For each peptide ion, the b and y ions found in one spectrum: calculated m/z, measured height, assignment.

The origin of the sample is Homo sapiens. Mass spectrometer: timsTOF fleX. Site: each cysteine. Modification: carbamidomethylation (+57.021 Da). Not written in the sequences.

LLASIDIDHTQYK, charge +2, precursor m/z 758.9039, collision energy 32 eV
227.175:77.93 [b2]; 298.213:87.01 [b3]; 385.245:92.19 [b4]
613.356:83.11 [b6]; 676.341:37.67 [y5]; 791.368:27.27 [y6]
841.467:70.12 [b8]; 904.452:14.28 [y7]; 1019.479:71.44 [y8]
1132.563:100.00 [y9]; 1207.632:57.13 [b11]; 1219.595:98.68 [y10]
1290.632:53.22 [y11]

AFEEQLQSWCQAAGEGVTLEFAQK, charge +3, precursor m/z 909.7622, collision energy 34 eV
493.277:46.07 [y4]; 589.806:25.49 [y11(2+)]; 622.320:64.70 [y5]
660.843:70.61 [y13(2+)]; 718.341:56.88 [b6]; 735.404:62.74 [y6]
836.451:57.86 [y7]; 846.399:47.07 [b7]; 933.431:47.07 [b8]
935.520:77.44 [y8]; 992.541:66.65 [y9]; 1005.473:100.00 [y18(2+)]
1121.584:37.26 [y10]; 1178.605:23.54 [y11]; 1448.738:33.33 [y14]

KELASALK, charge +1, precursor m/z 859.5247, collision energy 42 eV
442.266:70.56 [b4]; 489.303:100.00 [y5]; 529.298:72.31 [b5]
600.335:41.06 [b6]; 602.387:63.38 [y6]; 713.419:66.06 [b7]
731.430:30.35 [y7]

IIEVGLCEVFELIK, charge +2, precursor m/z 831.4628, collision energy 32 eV
356.218:76.81 [b3]; 373.281:100.00 [y3]; 455.286:43.75 [b4]
502.324:40.19 [y4]; 512.308:52.69 [b5]; 625.392:51.81 [b6]
649.392:43.75 [y5]; 748.460:17.86 [y6]; 877.503:42.85 [y7]
914.465:72.31 [b8]; 1013.534:33.03 [b9]; 1037.534:62.50 [y8]
1150.618:27.69 [y9]; 1160.602:58.94 [b10]; 1207.639:69.63 [y10]
1289.645:50.00 [b11]; 1306.708:50.88 [y11]; 1402.729:42.85 [b12]
1435.750:50.88 [y12]; 1515.813:8.93 [b13]

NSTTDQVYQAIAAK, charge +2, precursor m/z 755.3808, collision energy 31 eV
202.082:77.78 [b2]; 289.187:84.72 [y3]; 303.130:33.33 [b3]
402.271:40.28 [y4]; 404.178:36.82 [b4]; 473.308:55.57 [y5]
519.205:35.42 [b5]; 601.367:59.03 [y6]; 647.263:48.61 [b6]
746.332:75.00 [b7]; 764.430:52.78 [y7]; 863.499:100.00 [y8]
909.395:39.58 [b8]; 991.557:15.28 [y9]; 1037.453:35.42 [b9]
1106.584:6.25 [y10]; 1108.491:37.50 [b10]; 1207.632:65.28 [y11]
1221.575:17.36 [b11]; 1292.612:34.72 [b12]; 1308.679:31.25 [y12]
1395.711:8.33 [y13]

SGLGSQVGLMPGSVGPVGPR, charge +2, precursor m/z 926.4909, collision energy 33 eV
272.172:31.88 [y2]; 525.314:71.53 [y5]; 530.257:21.56 [b6]
582.336:7.76 [y6]; 629.325:69.82 [b7]; 681.404:30.18 [y7]
799.431:42.24 [b9]; 825.458:9.48 [y9]; 922.510:83.64 [y10]
930.471:100.00 [b10]; 1053.551:35.35 [y11]; 1166.635:27.59 [y12]
1223.656:50.00 [y13]

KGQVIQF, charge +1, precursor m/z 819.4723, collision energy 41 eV
294.145:30.32 [y2]; 314.182:30.93 [b3]; 413.251:20.31 [b4]
526.335:100.00 [b5]; 634.356:20.63 [y5]; 654.393:34.06 [b6]
691.377:5.94 [y6]

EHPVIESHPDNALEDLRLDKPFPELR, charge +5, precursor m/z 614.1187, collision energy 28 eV
267.109:100.00 [b2]; 288.203:24.55 [y2]; 514.298:34.74 [y4]
661.367:13.17 [y5]; 663.807:55.71 [b12(2+)]; 692.409:40.11 [y11(2+)]
705.357:52.69 [b6]; 758.420:32.32 [y6]; 792.389:46.70 [b7]
814.444:20.36 [y13(2+)]; 870.986:41.31 [y14(2+)]; 963.526:22.16 [y16(2+)]
1069.566:40.72 [y18(2+)]